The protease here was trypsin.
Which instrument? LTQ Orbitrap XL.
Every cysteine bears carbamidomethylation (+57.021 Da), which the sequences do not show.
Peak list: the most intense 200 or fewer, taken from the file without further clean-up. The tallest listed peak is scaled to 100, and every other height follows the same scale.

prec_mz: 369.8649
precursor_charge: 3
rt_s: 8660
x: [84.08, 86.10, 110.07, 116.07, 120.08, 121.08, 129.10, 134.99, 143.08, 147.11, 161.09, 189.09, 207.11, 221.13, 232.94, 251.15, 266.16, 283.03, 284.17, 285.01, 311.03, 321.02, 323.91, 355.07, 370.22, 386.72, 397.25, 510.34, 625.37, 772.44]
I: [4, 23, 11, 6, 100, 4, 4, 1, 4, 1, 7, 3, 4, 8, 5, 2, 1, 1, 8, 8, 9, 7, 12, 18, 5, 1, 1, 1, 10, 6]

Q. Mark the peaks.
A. 84.08 = K-NH3 immonium; 86.10 = L/I immonium; 110.07 = H immonium; 120.08 = F immonium; 121.08 = F immonium isotope; 129.10 = y1-H2O; 147.11 = y1; 161.09 = int ST-CO; 189.09 = int ST; 207.11 = a2; 251.15 = int LH; 266.16 = y2-H2O; 284.17 = y2; 386.72 = y6^2+; 397.25 = y3; 510.34 = y4; 625.37 = y5; 772.44 = y6

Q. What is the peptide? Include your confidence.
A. FSTFDLLHK, confident, 99%